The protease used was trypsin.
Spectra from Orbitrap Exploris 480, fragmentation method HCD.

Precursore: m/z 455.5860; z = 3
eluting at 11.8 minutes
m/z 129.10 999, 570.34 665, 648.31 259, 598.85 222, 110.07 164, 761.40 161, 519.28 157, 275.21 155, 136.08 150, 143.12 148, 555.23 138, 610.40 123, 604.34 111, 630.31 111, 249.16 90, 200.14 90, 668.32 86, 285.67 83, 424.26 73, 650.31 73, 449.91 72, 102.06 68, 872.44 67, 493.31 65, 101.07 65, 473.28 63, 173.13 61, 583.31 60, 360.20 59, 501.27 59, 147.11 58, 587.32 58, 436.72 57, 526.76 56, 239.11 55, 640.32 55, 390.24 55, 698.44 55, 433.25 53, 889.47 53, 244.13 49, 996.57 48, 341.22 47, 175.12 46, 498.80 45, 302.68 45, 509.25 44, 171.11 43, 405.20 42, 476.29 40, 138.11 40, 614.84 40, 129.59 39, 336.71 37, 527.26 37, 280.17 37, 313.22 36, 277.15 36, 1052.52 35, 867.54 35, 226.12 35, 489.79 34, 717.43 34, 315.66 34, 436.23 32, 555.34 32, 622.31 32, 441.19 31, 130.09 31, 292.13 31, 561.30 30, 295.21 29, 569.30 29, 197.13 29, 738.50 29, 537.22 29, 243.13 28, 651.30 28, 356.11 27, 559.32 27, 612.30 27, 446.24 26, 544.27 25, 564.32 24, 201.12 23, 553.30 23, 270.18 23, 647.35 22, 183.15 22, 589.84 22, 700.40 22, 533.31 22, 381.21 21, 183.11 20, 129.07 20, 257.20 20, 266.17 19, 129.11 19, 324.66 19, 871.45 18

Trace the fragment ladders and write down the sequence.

The precursor, m/z 455.5860 with charge state 3+, has neutral mass 1363.736 Da.

y ladder from the C-terminus, baseline water + proton = 19.018:
y1 147.11: +128.09 = K
y2 275.21: +128.10 = K
y3 390.24: +115.03 = D
y4 519.28: +129.04 = E
y5 648.31: +129.03 = E
y6 761.40: +113.09 = L/I
y7 889.47: +128.07 = Q
y8 1052.52: +163.05 = Y
Remainder from the last y ion to MH+: 312.22 = an unread stretch

The b-ion series, read from the N-terminus, with a start of 1.007 (one proton):
b2 200.14: +199.13 = possibly A + K (order not shown)
b3 313.22: +113.08 = L/I
b4 476.29: +163.07 = Y
b5 604.34: +128.05 = Q
b6 717.43: +113.09 = L/I

These singly charged ions give only part of the sequence: {199.13}LYQLEEDKK. L = Leu or Ile.

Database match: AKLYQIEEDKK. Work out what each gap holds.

199.13 = AK (calculated 199.132)
Calculated mass 1363.735 Da; observed 1363.736 Da.

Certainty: 0.99
Assigned peaks:
mz,ion
147.11,y1+
275.21,y2+
138.11,y2++
390.24,y3+
519.28,y4+
648.31,y5+
324.66,y5++
761.40,y6+
381.21,y6++
889.47,y7+
1052.52,y8+
526.76,y8++
583.31,y9++
647.35,y10++
200.14,b2+
313.22,b3+
476.29,b4+
604.34,b5+
302.68,b5++
717.43,b6+
129.10,y1-H2O+
130.09,y1-NH3+
257.20,y2-H2O+
129.59,y2-NH3++
501.27,y4-H2O+
630.31,y5-H2O+
315.66,y5-H2O++
871.45,y7-H2O+
872.44,y7-NH3+
436.23,y7-H2O++
436.72,y7-NH3++
183.11,b2-NH3+
295.21,b3-H2O+
587.32,b5-NH3+
700.40,b6-NH3+
449.91,precursor-NH3+++
533.31,internal-KLYQ
101.07,imm(Q)
102.06,imm(E)
136.08,imm(Y)